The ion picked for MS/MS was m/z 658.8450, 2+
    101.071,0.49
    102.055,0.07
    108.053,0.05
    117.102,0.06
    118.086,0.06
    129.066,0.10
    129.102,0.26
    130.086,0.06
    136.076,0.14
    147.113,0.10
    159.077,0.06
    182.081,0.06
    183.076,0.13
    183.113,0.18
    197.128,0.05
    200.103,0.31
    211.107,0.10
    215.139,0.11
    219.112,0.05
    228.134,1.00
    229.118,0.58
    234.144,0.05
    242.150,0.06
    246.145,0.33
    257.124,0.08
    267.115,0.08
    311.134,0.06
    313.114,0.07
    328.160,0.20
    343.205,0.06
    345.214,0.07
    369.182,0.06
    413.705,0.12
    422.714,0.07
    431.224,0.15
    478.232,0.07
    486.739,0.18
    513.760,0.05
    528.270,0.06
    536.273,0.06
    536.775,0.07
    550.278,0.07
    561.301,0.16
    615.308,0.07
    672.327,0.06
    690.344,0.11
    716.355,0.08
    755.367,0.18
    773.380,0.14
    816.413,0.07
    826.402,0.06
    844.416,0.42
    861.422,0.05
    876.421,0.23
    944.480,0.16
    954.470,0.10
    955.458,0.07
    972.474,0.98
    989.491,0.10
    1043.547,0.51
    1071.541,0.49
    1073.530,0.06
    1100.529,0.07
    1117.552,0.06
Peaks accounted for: [(118.086, "y1"), (246.145, "y2"), (345.214, "y3"), (528.270, "b4"), (615.308, "b5"), (716.355, "b6"), (773.380, "b7"), (844.416, "b8"), (422.714, "b8^2"), (972.474, "b9"), (486.739, "b9^2"), (1071.541, "b10"), (536.273, "b10^2"), (228.134, "y2-H2O"), (229.118, "y2-NH3"), (755.367, "b7-H2O"), (826.402, "b8-H2O"), (413.705, "b8-H2O^2"), (954.470, "b9-H2O"), (955.458, "b9-NH3"), (478.232, "b9-NH3^2"), (102.055, "a1"), (215.139, "a2"), (944.480, "a9"), (1043.547, "a10"), (129.066, "GA internal"), (159.077, "TG internal"), (200.103, "AQ internal"), (257.124, "GAQ internal"), (101.071, "imm. Q"), (536.775, "b10^2 iso1")]
Peptide candidates:
* EIRESTGAQVQV, high, 99%
Modified residues: none
Formula: C54H93N17O21
Theoretical neutral mass: 1315.6732 Da
Precursor mass error: +1.7 ppm
Intensity explained: 69%
Bonds covered: 8 of 11
Measured neutral mass: 1315.675 Da
Cleavage: one end was not made by the enzyme

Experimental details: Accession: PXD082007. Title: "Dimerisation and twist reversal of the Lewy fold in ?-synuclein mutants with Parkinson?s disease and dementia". Species of origin: Homo sapiens. Enzyme: trypsin. For these spectra the fragmentation method was HCD.